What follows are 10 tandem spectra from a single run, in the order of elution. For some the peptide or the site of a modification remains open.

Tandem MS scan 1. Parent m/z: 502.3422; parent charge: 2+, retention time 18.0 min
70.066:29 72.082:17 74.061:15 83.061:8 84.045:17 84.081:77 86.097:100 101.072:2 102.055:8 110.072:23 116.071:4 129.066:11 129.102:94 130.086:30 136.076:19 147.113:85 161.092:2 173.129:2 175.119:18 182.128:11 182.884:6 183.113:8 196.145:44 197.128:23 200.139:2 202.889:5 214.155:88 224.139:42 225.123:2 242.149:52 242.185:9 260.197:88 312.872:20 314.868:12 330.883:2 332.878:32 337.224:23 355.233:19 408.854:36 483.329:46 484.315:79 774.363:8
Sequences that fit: unknown

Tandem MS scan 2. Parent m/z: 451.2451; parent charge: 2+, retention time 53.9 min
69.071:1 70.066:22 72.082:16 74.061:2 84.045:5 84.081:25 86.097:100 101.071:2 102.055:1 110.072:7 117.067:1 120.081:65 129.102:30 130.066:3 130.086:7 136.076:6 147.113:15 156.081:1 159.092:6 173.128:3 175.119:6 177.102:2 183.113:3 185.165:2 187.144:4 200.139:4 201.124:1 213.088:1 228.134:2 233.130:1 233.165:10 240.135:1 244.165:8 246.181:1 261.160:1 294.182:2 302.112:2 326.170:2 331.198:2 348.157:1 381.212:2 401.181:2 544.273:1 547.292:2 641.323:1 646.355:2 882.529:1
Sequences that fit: {"FLPYSFK": "leaning"}
Annotated peaks: 147.113 -> y1 +K, 294.182 -> y2 +F, 381.212 -> y3 +S, 544.273 -> y4 +Y, 641.323 -> y5 +P, 261.160 -> b2 +FL, 129.102 -> y1-18, 130.086 -> y1-17, 233.165 -> a2, 348.157 -> internal-PYS, 70.066 -> imm. P, 84.081 -> imm. K-17, 86.097 -> imm. L/I, 120.081 -> imm. F, 136.076 -> imm. Y

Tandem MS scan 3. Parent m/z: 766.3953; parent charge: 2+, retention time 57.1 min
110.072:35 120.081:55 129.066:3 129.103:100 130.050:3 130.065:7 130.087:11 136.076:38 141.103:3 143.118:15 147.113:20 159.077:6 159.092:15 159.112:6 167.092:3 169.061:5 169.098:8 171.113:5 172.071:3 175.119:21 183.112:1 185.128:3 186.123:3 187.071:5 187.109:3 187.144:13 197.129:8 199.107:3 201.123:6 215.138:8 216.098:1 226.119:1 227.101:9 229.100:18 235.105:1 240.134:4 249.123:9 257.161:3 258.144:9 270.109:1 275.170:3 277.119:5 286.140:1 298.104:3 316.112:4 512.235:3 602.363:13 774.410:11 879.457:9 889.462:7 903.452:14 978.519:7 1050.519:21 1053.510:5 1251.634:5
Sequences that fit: no reliable match

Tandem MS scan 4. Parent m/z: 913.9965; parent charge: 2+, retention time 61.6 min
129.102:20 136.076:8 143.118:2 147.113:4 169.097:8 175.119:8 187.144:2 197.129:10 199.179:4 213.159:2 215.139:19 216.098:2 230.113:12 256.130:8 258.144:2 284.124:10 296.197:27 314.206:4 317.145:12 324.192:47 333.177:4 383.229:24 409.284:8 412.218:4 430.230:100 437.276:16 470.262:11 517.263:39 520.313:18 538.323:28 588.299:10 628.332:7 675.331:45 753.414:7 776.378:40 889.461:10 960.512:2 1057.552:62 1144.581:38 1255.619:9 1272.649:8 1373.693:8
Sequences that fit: unassigned

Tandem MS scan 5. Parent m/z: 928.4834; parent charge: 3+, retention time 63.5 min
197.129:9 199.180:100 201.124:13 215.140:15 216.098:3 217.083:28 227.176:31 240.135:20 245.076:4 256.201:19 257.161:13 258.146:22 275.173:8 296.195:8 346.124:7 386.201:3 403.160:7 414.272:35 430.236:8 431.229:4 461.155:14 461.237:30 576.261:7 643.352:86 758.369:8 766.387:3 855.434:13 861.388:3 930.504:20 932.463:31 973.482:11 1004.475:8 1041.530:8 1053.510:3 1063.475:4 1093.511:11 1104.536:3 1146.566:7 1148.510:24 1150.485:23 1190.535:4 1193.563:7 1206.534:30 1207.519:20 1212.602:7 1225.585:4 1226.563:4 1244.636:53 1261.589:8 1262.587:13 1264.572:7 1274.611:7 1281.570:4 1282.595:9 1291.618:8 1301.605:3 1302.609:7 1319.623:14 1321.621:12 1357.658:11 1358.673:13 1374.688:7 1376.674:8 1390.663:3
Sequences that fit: unassigned

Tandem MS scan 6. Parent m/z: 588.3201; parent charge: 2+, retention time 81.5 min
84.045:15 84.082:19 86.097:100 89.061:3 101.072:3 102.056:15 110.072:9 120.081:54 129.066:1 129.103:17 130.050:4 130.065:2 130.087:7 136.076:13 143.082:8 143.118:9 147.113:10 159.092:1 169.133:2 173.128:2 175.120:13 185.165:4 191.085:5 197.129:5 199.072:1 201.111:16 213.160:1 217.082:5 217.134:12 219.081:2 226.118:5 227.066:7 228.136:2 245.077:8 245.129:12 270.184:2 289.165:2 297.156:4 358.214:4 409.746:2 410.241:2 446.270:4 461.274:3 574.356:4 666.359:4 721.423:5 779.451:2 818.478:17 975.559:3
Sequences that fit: none found

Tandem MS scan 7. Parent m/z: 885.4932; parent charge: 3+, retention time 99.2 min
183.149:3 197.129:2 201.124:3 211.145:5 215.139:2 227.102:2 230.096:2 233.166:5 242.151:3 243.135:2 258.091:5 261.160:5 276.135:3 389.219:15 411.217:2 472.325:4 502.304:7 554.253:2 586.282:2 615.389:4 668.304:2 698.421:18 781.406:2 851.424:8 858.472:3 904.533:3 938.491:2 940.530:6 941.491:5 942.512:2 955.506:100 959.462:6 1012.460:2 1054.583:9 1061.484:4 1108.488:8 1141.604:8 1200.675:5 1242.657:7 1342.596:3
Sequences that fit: {"IFQILNQTIEVLTSVPC(+57.02)PELALR": "confident"}
Modified residues: carbamidomethylation on C17; Residues whose order the peaks leave open: I1-F2, N6-E10, V11-L12, P16-C17, P18-E19, L20-R23
Annotated peaks: 472.325 -> y4, 698.421 -> y6 +PE, 955.506 -> y8 +PC(+57.02), 1054.583 -> y9 +V, 1141.604 -> y10 +S, 1242.657 -> y11 +T, 261.160 -> b2 +IF, 389.219 -> b3 +Q, 502.304 -> b4 +I, 615.389 -> b5 +L, 1200.675 -> b10, 938.491 -> y8-17, 940.530 -> b8-18, 233.166 -> a2, 197.129 -> internal-VP, 215.139 -> internal-TI, 227.102 -> internal-PE, 230.096 -> internal-PC(+57.02)-28, 242.151 -> internal-QI, 243.135 -> internal-IE, 258.091 -> internal-PC(+57.02), 276.135 -> internal-FQ

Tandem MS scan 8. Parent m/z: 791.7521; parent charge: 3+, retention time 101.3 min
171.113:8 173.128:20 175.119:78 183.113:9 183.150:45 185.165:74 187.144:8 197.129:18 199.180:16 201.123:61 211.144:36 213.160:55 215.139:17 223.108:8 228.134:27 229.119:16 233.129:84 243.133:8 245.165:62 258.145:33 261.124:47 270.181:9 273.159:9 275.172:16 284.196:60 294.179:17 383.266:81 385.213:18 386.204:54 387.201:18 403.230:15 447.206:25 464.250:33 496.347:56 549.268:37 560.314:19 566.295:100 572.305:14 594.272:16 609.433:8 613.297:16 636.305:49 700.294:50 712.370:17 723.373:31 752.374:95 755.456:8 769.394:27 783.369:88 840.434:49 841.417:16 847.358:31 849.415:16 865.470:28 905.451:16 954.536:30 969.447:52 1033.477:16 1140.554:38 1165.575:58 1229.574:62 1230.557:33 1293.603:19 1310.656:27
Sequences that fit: {"VIIGLLVGAMLPYWFSAM(+15.99)TM(+15.99)K": "leaning"}
Annotated peaks: 700.294 -> y6, 847.358 -> y7 +F, 213.160 -> b2 +VI, 383.266 -> b4 +IG, 496.347 -> b5 +L, 609.433 -> b6 +L, 549.268 -> y5-64, 783.369 -> y7-64, 969.447 -> y8-64, 185.165 -> a2

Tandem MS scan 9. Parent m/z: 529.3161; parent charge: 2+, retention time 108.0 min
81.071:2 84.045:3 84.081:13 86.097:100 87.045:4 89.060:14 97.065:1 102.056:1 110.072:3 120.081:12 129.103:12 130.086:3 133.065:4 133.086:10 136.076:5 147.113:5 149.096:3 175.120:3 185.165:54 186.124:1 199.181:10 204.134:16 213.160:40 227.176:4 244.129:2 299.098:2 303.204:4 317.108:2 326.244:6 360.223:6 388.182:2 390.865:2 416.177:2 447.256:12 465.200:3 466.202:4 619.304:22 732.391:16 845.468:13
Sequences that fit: not identified

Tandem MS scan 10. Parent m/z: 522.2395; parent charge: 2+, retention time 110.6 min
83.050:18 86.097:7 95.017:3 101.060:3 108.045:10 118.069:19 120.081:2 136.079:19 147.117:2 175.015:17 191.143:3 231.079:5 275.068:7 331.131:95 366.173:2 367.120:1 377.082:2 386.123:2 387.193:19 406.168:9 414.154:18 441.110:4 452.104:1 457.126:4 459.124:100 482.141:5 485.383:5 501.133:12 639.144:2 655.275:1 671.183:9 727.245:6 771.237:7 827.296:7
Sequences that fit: unidentified

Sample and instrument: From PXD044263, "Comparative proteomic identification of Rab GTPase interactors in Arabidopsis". Species sampled: Arabidopsis thaliana. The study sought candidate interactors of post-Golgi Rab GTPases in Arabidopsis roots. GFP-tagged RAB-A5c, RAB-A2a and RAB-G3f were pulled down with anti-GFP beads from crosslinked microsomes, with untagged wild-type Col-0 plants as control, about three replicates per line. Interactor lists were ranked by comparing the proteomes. Experimental condition: strain: Col-0; material: roots; treatment: naphthyl acetic acid; dose: 5 µM; time: 3 days after treatment (17 days growth); medium: 0.3x Murashige and Skoog, 1% sucrose, liquid; extract: anti-GFP co-immunoprecipitation of crosslinked microsomes. Digested with trypsin. The data come from Q Exactive.